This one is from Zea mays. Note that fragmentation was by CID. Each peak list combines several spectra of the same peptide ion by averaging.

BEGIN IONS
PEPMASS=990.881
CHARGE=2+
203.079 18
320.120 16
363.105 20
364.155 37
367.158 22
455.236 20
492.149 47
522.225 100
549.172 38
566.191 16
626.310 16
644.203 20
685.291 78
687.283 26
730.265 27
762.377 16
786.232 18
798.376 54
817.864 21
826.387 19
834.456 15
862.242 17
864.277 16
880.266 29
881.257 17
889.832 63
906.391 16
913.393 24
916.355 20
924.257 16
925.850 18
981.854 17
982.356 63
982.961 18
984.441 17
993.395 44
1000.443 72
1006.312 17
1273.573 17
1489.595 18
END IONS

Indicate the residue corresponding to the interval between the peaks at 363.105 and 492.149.
The residue mass of glutamate (E) is 129.043, which matches the gap of 129.044.

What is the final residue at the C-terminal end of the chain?
K = lysine.

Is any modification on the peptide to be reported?
Yes, the peptide is modified: carbamidomethylation on C3, carbamidomethylation on C6 and carbamidomethylation on C17.

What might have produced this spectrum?
1. MAC[Carbamidomethyl]EGC[Carbamidomethyl]GNTSDLYGTGC[Carbamidomethyl]K	secure, 99%

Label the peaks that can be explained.
203.08 b2; 363.11 b3; 364.16 y3; 492.15 b4; 522.23 y5; 549.17 b5; 685.29 y6; 798.38 y7; 862.24 b8-H2O; 880.27 b8; 881.26 b8 M+1; 889.83 y16²⁺; 913.39 y8; 916.36 y17-H2O²⁺; 981.85 p-H2O²⁺; 982.36 p-NH3²⁺; 1000.44 y9; 1489.60 y14

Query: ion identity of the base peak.
The ion y5 gives the peak at m/z 522.225; it corresponds to the last 5 residues (GTGCK), charge 1+.